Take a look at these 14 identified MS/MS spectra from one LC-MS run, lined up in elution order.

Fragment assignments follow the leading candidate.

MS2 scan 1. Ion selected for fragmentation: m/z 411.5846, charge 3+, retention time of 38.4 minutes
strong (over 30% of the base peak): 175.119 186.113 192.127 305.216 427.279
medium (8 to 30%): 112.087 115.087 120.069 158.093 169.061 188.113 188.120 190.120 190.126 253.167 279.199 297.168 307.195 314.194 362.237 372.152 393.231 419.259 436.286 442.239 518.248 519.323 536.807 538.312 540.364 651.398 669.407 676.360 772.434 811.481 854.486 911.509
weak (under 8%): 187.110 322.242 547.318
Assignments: 175.119 = y1, 305.216 = intact tag, 427.279 = y3-NH3, 419.259 = b2, 669.407 = y5-NH3, 540.364 = y4-NH3, 314.194 = y2-NH3, 854.486 = y7-NH3, 362.237 = b1, 158.093 = y1-NH3, 519.323 = a3, 112.087 = Imm-R-NH3, 279.199 = y4 2+, 676.360 = b4, 547.318 = b3
Rank 1: [+304.2071]-GGQELIRR - 0.99
Mods: a TMTpro tag on the N-terminus
Chemical formula: C46[13C]7H94N16[15N]2O15
Monoisotopic mass: 1231.7322 Da

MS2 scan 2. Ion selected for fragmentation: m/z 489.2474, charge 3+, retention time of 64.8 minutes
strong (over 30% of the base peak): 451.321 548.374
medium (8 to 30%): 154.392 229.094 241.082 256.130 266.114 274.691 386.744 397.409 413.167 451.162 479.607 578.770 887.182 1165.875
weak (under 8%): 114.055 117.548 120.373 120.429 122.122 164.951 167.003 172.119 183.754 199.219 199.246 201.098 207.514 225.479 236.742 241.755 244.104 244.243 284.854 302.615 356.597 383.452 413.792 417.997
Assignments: 548.374 = y2, 451.321 = y1, 274.691 = y2 2+, 413.167 = b4-H2O, 114.055 = b1
Rank 1: [+42.0106]-ASTEGANNMPK[+304.2071] - 0.90
Mods: acetylation on the N-terminus and a TMTpro tag on K11
Chemical formula: C54[13C]7H101N15[15N]2O22S
Monoisotopic mass: 1464.7203 Da

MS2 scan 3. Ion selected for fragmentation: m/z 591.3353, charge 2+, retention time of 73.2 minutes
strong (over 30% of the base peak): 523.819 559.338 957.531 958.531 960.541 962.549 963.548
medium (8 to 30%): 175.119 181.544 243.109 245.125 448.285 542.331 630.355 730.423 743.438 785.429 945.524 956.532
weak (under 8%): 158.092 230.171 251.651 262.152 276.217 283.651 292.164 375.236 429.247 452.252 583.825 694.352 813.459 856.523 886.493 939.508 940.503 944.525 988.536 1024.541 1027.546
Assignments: 559.338 = precursor-CH4SO 2+, 175.119 = y1, 730.423 = y6, 630.355 = b3-CH4SO, 245.125 = y2-NH3, 743.438 = b4-CH4SO, 452.252 = b1, 856.523 = b5-CH4SO, 158.092 = y1-NH3, 694.352 = b3, 375.236 = y3, 262.152 = y2
Rank 1: [+304.2071]-M[+15.9949]NQLLSR - 0.90
Mods: a TMTpro tag on the N-terminus and oxidation on M1
Chemical formula: C43[13C]7H89N13[15N]2O15S
Monoisotopic mass: 1180.6559 Da

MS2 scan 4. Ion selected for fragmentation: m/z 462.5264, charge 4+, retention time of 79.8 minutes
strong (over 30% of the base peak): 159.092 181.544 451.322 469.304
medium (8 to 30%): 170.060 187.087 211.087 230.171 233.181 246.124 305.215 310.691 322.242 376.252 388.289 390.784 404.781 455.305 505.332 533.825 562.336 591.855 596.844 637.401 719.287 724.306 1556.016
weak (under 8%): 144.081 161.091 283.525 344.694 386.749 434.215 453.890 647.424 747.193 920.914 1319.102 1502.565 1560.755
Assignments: 159.092 = Imm-W, 451.322 = y1, 469.304 = b3 2+, 305.215 = intact tag, 404.781 = b2 2+, 310.691 = y2-NH3 2+, 562.336 = b5 2+, 637.401 = y2, 533.825 = b4 2+, 596.844 = b6-H2O 2+, 376.252 = b1
Rank 1: [+304.2071]-AK[+304.2071]EEGSWK[+304.2071] - 0.99
Mods: a TMTpro tag on the N-terminus, a TMTpro tag on K2 and a TMTpro tag on K8
Chemical formula: C65[13C]21H138N14[15N]6O23
Monoisotopic mass: 1846.0770 Da

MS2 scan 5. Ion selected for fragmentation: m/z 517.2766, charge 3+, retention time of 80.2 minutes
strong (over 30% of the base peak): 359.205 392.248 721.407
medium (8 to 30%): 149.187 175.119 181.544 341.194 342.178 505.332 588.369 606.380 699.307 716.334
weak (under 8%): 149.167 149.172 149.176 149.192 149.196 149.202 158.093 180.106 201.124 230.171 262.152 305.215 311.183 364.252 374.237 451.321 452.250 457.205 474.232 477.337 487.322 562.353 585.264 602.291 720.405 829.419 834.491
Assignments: 359.205 = y3, 721.407 = b4, 392.248 = b1, 505.332 = b2, 175.119 = y1, 342.178 = y3-NH3, 716.334 = y6, 588.369 = b3-H2O, 699.307 = y6-NH3, 606.380 = b3, 341.194 = y3-H2O, 305.215 = intact tag, 602.291 = y5, 474.232 = y4, 477.337 = a2, 585.264 = y5-NH3, 364.252 = a1, 180.106 = y3 2+, 487.322 = b2-H2O, 834.491 = b5, 262.152 = y2, 457.205 = y4-NH3, 158.093 = y1-NH3, 829.419 = y7
Rank 1: [+304.2071]-SLTDLNQDPSR - 0.99
Mods: a TMTpro tag on the N-terminus
Chemical formula: C58[13C]7H109N17[15N]2O24
Monoisotopic mass: 1548.8068 Da

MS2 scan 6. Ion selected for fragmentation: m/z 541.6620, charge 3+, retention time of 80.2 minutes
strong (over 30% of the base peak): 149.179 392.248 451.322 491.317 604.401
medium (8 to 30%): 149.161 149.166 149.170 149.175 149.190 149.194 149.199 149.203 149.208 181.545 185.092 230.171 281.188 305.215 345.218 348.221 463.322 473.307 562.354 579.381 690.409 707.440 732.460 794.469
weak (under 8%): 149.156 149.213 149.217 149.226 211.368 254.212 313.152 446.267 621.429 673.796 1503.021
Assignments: 491.317 = b2, 604.401 = b3, 451.322 = y1, 392.248 = b1, 732.460 = b4, 579.381 = y2, 463.322 = a2, 305.215 = intact tag, 794.469 = y4, 690.409 = y3-NH3, 562.354 = y2-NH3, 707.440 = y3, 185.092 = int(PS), 473.307 = b2-H2O, 313.152 = int(QPS), 446.267 = y5 2+
Rank 1: [+304.2071]-SVLQPSQQK[+304.2071] - 0.99
Mods: a TMTpro tag on the N-terminus and a TMTpro tag on K9
Chemical formula: C59[13C]14H125N15[15N]4O21
Monoisotopic mass: 1621.9649 Da

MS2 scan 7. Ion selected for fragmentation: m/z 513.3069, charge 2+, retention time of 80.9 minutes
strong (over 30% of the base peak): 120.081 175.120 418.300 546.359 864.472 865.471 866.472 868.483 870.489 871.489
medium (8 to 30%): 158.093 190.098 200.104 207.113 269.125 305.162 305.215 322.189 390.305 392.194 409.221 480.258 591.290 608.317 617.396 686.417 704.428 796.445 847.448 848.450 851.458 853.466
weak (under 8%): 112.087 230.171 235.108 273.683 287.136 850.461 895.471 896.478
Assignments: 175.120 = y1, 120.081 = Imm-F, 546.359 = b3, 617.396 = b4, 158.093 = y1-NH3, 305.162 = y2-NH3, 704.428 = b5, 480.258 = y4, 322.189 = y2, 392.194 = y3-NH3, 686.417 = b5-H2O, 409.221 = y3, 305.215 = intact tag, 112.087 = Imm-R-NH3
Rank 1: [+304.2071]-AGLASFR - 0.95
Mods: a TMTpro tag on the N-terminus
Chemical formula: C40[13C]7H77N11[15N]2O12
Monoisotopic mass: 1024.5990 Da

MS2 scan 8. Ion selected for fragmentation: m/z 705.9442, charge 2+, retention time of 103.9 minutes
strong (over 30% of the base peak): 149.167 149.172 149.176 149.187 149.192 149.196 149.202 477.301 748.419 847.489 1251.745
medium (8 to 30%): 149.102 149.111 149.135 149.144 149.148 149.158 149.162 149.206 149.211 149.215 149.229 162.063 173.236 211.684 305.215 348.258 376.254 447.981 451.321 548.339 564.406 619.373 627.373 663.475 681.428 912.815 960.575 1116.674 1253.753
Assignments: 748.419 = b5, 847.489 = b6, 477.301 = b2, 451.321 = y1, 619.373 = b4, 548.339 = b3, 348.258 = a1, 564.406 = y2, 305.215 = intact tag, 376.254 = b1, 663.475 = y3, 960.575 = b7
Rank 1: [+304.2071]-ATAAEVLK[+304.2071] - 0.99
Mods: a TMTpro tag on the N-terminus and a TMTpro tag on K8
Chemical formula: C51[13C]14H113N11[15N]4O18
Monoisotopic mass: 1409.8739 Da

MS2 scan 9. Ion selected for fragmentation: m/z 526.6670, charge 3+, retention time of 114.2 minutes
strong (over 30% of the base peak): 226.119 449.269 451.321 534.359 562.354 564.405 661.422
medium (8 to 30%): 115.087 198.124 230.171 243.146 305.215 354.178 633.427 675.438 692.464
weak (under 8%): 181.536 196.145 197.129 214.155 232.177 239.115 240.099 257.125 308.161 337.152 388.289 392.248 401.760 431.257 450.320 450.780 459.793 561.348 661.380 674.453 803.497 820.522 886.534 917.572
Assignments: 562.354 = b3, 451.321 = y1, 661.422 = b4, 226.119 = int(PQ), 534.359 = a3, 564.405 = y2, 449.269 = b2, 354.178 = int(PQQ), 692.464 = y3, 633.427 = a4, 198.124 = int(PQ-CO), 675.438 = y3-NH3, 305.215 = intact tag, 803.497 = y4-NH3, 392.248 = b1, 257.125 = int(QQ), 197.129 = int(VP), 674.453 = y3-H2O, 820.522 = y4, 917.572 = y5, 450.780 = y5-NH3 2+, 431.257 = b2-H2O, 886.534 = b6
Rank 1: [+304.2071]-SGLVPQQIK[+304.2071] - 0.99
Mods: a TMTpro tag on the N-terminus and a TMTpro tag on K9
Chemical formula: C59[13C]14H126N14[15N]4O19
Monoisotopic mass: 1576.9798 Da

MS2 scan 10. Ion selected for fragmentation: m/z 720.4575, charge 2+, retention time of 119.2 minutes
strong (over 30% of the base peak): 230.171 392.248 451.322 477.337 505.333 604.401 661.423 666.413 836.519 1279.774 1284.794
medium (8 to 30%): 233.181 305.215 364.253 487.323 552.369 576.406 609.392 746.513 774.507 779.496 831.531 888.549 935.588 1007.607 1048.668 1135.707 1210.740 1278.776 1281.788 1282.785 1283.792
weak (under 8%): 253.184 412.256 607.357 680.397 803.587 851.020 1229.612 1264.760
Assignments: 392.248 = b1, 505.333 = b2, 836.519 = y6, 661.423 = b4, 604.401 = b3, 666.413 = y4, 451.322 = y1, 477.337 = a2, 774.507 = b5, 935.588 = y7, 609.392 = y3, 779.496 = y5, 576.406 = a3, 305.215 = intact tag, 552.369 = y2, 746.513 = a5, 831.531 = b6, 364.253 = a1, 888.549 = b7, 1048.668 = y8, 487.323 = b2-H2O
Rank 1: [+304.2071]-SLVGLGGTK[+304.2071] - 0.99
Mods: a TMTpro tag on the N-terminus and a TMTpro tag on K9
Chemical formula: C52[13C]14H116N12[15N]4O18
Monoisotopic mass: 1438.9005 Da

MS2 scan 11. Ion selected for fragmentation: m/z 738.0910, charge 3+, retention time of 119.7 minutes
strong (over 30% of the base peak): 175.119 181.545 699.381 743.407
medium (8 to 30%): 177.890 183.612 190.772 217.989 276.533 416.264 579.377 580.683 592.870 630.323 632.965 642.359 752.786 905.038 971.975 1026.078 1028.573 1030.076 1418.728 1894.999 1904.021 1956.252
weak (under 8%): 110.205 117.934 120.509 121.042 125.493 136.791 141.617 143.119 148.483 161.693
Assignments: 743.407 = y6, 175.119 = y1, 642.359 = y5, 416.264 = y3, 592.870 = b6 2+, 1418.728 = y13
Rank 1: [+304.2071]-GK[+304.2071]GFSVVADTPELQR - 0.90
Mods: a TMTpro tag on the N-terminus and a TMTpro tag on K2
Chemical formula: C86[13C]14H164N22[15N]4O29
Monoisotopic mass: 2211.2509 Da

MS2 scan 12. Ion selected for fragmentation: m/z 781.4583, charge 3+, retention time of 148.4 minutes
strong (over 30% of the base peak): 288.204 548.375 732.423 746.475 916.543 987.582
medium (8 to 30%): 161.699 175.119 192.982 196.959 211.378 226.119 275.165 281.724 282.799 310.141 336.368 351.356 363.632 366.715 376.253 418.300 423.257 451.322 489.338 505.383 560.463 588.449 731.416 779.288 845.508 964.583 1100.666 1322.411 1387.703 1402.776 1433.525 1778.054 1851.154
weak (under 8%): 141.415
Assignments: 548.375 = y2, 732.423 = b5, 746.475 = y4, 987.582 = b8, 916.543 = b7, 845.508 = b6, 226.119 = int(PQ), 451.322 = y1, 489.338 = b2, 376.253 = b1, 1100.666 = b9
Rank 1: [+304.2071]-ALGGELAAIPSSPQPTPK[+304.2071] - 0.99
Mods: a TMTpro tag on the N-terminus and a TMTpro tag on K18
Chemical formula: C93[13C]14H178N22[15N]4O31
Monoisotopic mass: 2341.3502 Da

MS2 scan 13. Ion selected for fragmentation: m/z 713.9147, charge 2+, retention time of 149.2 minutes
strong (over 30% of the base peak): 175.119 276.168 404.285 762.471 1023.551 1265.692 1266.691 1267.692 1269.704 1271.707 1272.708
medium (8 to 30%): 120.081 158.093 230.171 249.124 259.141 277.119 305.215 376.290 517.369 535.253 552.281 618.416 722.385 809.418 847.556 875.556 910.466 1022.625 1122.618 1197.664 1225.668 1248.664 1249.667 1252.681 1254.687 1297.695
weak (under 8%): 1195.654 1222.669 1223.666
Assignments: 276.168 = y2, 175.119 = y1, 404.285 = b1, 762.471 = b5, 1023.551 = y9, 376.290 = a1, 120.081 = Imm-F, 305.215 = intact tag, 875.556 = b6, 158.093 = y1-NH3, 259.141 = y2-NH3, 809.418 = y7, 517.369 = b2, 618.416 = b3, 722.385 = y6, 910.466 = y8, 277.119 = int(FE), 535.253 = y4-NH3, 1022.625 = b7, 847.556 = a6, 552.281 = y4, 249.124 = int(FE-CO)
Rank 1: [+304.2071]-VLTSGIFETR - 0.99
Mods: a TMTpro tag on the N-terminus
Chemical formula: C58[13C]7H108N14[15N]2O19
Monoisotopic mass: 1425.8152 Da

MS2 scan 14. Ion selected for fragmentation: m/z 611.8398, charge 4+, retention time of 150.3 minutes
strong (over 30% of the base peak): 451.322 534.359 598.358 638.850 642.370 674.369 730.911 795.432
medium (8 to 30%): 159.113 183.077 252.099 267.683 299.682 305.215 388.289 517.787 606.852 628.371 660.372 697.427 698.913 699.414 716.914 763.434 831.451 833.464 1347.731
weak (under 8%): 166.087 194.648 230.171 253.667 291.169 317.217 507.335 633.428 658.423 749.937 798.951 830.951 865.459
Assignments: 674.369 = b9 2+, 638.850 = b8 2+, 451.322 = y1, 730.911 = b10 2+, 534.359 = y2-CH4SO, 598.358 = y2, 795.432 = b11 2+, 267.683 = y2-CH4SO 2+, 517.787 = b6 2+, 299.682 = y2 2+, 831.451 = b12 2+ isotope, 1347.731 = b9, 305.215 = intact tag, 697.427 = y3, 865.459 = b13-H2O 2+, 291.169 = y2-NH3 2+, 633.428 = y3-CH4SO, 830.951 = b12 2+, 658.423 = b3-NH3
Rank 1: [+304.2071]-TIRPM[+15.9949]DIEAIEASVM[+15.9949]K[+304.2071] - 0.99
Mods: a TMTpro tag on the N-terminus, oxidation on M5, oxidation on M15 and a TMTpro tag on K16
Chemical formula: C93[13C]14H184N22[15N]4O33S2
Monoisotopic mass: 2443.3312 Da

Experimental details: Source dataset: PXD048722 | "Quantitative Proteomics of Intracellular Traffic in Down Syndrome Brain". Sample from Mus musculus. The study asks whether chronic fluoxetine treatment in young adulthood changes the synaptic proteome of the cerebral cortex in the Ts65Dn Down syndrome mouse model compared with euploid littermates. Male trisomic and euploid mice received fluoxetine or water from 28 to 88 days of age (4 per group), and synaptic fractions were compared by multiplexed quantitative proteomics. The sample was digested using trypsin. Spectra from Orbitrap Fusion.